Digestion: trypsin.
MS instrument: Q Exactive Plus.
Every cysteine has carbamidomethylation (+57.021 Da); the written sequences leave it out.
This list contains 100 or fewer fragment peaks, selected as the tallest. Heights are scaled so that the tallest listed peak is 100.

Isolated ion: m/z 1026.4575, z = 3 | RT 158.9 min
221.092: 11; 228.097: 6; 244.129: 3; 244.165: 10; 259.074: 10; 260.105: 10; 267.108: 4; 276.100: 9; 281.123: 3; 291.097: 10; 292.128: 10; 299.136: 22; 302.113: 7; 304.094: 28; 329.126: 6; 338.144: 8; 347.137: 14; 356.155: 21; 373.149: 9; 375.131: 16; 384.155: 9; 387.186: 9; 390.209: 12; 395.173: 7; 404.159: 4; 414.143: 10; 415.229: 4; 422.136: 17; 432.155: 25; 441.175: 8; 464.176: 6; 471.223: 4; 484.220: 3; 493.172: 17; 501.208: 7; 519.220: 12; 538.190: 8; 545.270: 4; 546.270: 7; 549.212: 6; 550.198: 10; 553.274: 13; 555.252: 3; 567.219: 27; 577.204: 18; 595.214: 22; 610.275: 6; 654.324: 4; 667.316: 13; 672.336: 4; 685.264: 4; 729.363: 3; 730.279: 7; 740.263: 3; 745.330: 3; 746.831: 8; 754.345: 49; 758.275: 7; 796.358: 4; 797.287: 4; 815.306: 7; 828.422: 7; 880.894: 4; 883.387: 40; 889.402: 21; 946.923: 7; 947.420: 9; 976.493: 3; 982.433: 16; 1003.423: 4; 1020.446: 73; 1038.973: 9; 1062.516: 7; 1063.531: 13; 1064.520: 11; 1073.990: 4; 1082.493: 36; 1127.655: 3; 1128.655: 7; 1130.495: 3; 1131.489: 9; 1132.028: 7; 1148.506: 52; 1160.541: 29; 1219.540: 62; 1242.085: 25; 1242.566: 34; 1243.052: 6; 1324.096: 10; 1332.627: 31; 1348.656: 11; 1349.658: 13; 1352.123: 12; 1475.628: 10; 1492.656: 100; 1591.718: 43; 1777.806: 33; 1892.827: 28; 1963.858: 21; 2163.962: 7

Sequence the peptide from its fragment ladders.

Precursor m/z 1026.4575, charge 3+, neutral mass 3076.351 Da.

y series read C-terminus first; origin at water plus a proton (19.018):
y 390.209: +371.191 = an unresolved gap
y 553.274: +163.065 = Y
y 667.316: +114.042 = N
y 754.345: +87.029 = S
y 883.387: +129.042 = E
y 1020.446: +137.059 = H
y 1148.506: +128.060 = Q
y 1219.540: +71.034 = A
y 1332.627: +113.087 = L/I
y 1492.656: +160.029 = C(+57.02)
y 1591.718: +99.062 = V
y 1777.806: +186.088 = W
y 1892.827: +115.021 = D
y 1963.858: +71.031 = A
y 2163.962: +200.104 = a gap that could be L/I + S, or T + V
Between the last y ion and the whole peptide (MH+): 913.40 = an unresolved gap

From a start of one proton (1.007), the b ions read from the N-terminal end:
b 304.094: +303.087 = an unresolved gap
b 375.131: +71.037 = A
b 432.155: +57.024 = G
b 595.214: +163.059 = Y
b 758.275: +163.061 = Y
b 815.306: +57.031 = G

b 815.306 plus y 2163.962 differs from the neutral mass plus two protons by 99.10 = V

Reading, N- to C-terminus: (303.087 Da)AGYYGV(200.104 Da)ADWVCLAQHESNY(371.191 Da) (unresolved stretches are given as masses). Read L as L or I.

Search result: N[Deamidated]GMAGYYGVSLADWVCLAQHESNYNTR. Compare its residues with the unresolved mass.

N[Deamidated]GM accounts for the 303.087 gap (calc. 303.089).
SL accounts for the 200.104 gap (calc. 200.116).
NTR accounts for the 371.191 gap (calc. 371.192).
Whole peptide: calculated 3076.344 Da, measured 3076.351.

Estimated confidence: secure
Labelled peaks:
390.209 y3
553.274 y4
667.316 y5
754.345 y6
883.387 y7
1020.446 y8
1148.506 y9
1219.540 y10
610.275 y10^2+
1332.627 y11
1492.656 y12
746.831 y12^2+
1591.718 y13
796.358 y13^2+
1777.806 y14
889.402 y14^2+
1892.827 y15
946.923 y15^2+
1963.858 y16
982.433 y16^2+
1038.973 y17^2+
2163.962 y18
1082.493 y18^2+
1132.028 y19^2+
1160.541 y20^2+
1242.085 y21^2+
1352.123 y23^2+
304.094 b3
375.131 b4
432.155 b5
595.214 b6
758.275 b7
815.306 b8
1003.423 y8-NH3
1130.495 y9-H2O
1131.489 y9-NH3
1475.628 y12-NH3
880.894 y14-NH3^2+
1073.990 y18-NH3^2+
414.143 b5-H2O
577.204 b6-H2O
740.263 b7-H2O
797.287 b8-H2O
276.100 a3
347.137 a4
404.159 a5
567.219 a6
730.279 a7
221.092 internal-GY
244.129 internal-GVS
260.105 internal-VC
267.108 internal-HE
292.128 internal-AGY
302.113 internal-DW
373.149 internal-ADW
384.155 internal-GYY
387.186 internal-SLAD
441.175 internal-GYYG
947.420 y15^2+ M+1